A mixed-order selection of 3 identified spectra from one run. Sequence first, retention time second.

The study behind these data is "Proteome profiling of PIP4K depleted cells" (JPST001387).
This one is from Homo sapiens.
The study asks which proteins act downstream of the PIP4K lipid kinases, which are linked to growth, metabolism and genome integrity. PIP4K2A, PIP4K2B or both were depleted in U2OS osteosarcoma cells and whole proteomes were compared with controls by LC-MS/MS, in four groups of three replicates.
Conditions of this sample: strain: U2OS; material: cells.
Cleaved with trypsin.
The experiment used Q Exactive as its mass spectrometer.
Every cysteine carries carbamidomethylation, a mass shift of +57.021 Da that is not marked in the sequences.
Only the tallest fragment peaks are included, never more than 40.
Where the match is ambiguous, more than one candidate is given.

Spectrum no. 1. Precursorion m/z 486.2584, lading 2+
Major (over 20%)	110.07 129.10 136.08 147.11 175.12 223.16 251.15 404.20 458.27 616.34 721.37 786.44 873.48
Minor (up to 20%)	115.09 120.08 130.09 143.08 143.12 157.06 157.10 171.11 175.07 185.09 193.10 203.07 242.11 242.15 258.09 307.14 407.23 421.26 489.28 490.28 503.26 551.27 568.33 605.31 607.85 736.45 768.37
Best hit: HIAVFPCK (confidence 99%)
Assigned peaks: 110.07: immonium H, 120.08: immonium F, 129.10: y1-H2O, 130.09: y1-NH3, 147.11: y1, 223.16: a2, 251.15: b2, 307.14: y2, 404.20: y3, 421.26: b4, 551.27: y4, 568.33: b5, 721.37: y6
Retention time: 14.6 min

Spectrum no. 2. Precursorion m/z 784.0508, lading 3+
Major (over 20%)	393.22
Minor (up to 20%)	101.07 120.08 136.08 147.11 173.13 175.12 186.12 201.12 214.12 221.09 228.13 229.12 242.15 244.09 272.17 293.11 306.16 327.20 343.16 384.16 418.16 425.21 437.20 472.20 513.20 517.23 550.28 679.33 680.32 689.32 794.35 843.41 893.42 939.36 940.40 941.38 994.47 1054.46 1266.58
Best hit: SSNEVLNVIQGNTTVDELMMR (confidence 99%)
Assigned peaks: 101.07: immonium Q, 175.12: y1, 306.16: y2, 327.20: int(VLN), 343.16: int(NEV), 418.16: b4, 437.20: y3, 517.23: b5, 550.28: y4, 679.33: y5, 689.32: y12-NH3(2+), 794.35: y6, 843.41: b8, 893.42: y7, 994.47: y8, 1266.58: y11
Retention time: 141.4 min

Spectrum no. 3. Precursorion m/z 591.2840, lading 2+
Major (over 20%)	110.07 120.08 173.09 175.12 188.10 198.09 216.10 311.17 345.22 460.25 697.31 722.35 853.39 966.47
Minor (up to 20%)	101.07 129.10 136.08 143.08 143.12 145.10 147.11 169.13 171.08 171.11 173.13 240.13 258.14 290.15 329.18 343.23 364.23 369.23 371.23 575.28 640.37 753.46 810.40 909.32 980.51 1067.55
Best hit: NTIMFDDIGR (confidence 99%)
Assigned peaks: 120.08: immonium F, 143.12: int(IG-CO), 171.11: int(IG), 175.12: y1, 188.10: a2, 198.09: b2-H2O, 216.10: b2, 311.17: b3-H2O, 329.18: b3, 345.22: y3, 460.25: y4, 575.28: y5, 722.35: y6, 853.39: y7, 966.47: y8
Another precursor seems to contribute: ISGLIYEETR/2 at m/z 590.81, with 258.14: b3, 371.23: b4, 697.31: y5, 810.40: y6
Retention time: 76.2 min